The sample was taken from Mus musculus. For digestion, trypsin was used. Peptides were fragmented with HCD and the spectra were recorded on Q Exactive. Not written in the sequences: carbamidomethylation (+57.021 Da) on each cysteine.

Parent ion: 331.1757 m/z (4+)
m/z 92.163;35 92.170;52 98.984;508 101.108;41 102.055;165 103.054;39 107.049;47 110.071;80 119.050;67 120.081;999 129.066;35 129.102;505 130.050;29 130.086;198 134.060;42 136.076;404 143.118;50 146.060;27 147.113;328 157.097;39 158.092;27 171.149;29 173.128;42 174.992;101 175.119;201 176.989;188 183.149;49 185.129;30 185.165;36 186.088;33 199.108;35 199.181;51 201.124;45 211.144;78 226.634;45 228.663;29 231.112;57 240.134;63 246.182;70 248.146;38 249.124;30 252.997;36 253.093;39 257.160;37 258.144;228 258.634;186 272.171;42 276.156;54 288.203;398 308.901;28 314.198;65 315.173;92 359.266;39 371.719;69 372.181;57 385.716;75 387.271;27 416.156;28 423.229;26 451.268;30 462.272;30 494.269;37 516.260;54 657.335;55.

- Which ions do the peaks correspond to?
  101.11 [imm K], 102.06 [imm E], 110.07 [imm H], 120.08 [imm F], 129.10 [y1-H2O], 130.09 [y1-NH3], 136.08 [imm Y], 147.11 [y1], 258.14 [y2-H2O], 276.16 [y2], 385.72 [b6 2+], 416.16 [DHY internal], 423.23 [y3], 494.27 [b4], 657.34 [b5]

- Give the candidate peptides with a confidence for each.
    LKDHYLEFEK [99%]

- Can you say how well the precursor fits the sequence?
  The error is +1.7 ppm relative to the theoretical m/z of 331.1751.

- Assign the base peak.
  The ion observed at m/z 120.081 is imm F. It represents the immonium ion of phenylalanine.

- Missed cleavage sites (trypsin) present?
  The number of missed sites is 1: after K2.